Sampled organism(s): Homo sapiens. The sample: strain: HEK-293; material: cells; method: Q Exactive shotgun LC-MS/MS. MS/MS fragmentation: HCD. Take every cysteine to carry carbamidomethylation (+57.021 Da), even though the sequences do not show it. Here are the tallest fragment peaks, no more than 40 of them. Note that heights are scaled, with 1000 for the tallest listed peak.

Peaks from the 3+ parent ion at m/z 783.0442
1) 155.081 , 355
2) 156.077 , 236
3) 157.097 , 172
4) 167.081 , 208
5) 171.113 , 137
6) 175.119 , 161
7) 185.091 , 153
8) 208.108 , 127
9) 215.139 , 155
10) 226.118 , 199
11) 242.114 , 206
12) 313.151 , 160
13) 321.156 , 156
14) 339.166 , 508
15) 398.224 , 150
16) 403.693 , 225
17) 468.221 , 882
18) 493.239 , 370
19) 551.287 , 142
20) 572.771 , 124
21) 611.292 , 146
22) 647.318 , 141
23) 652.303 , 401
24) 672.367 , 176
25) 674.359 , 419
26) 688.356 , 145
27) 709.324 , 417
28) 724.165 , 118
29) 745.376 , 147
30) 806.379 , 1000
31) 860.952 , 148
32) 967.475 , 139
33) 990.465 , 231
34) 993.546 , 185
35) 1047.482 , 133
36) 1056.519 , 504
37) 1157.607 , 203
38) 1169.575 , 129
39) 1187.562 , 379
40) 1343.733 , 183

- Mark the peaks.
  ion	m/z
y1 +H	156.08
y5	468.22
y7 +PS	652.30
y8 +G	709.32
y9 +P	806.38
y9 2+	403.69
y11 +PS	990.47
y12 +G	1047.48
b2 +PG	155.08
b4 +PS	339.17
b6 +PG	493.24
b8 +PG	647.32
b13	1056.52
b14 +M	1187.56
b4-H2O	321.16
b12-H2O	967.48
int. PS-CO	157.10
int. PS-H2O	167.08
int. LG	171.11
int. PS	185.09
int. PGA	226.12
int. GPS	242.11
int. SPGA	313.15

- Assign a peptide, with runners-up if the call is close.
  PGPSPGPGPSPGAMLGPSPGPSPGSAH, probability 0.99

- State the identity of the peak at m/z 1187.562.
  The peak at m/z 1187.562 belongs to b14, i.e. the first 14 residues (PGPSPGPGPSPGAM), charge 1+.

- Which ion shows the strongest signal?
  Identity of m/z 806.379: y9 - the last 9 residues (PGPSPGSAH), charge 1+.

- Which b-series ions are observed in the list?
  b2, b4, b6, b8, b13 and b14.

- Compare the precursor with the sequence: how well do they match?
  Against the calculated m/z of 783.0427, the error is +1.9 ppm.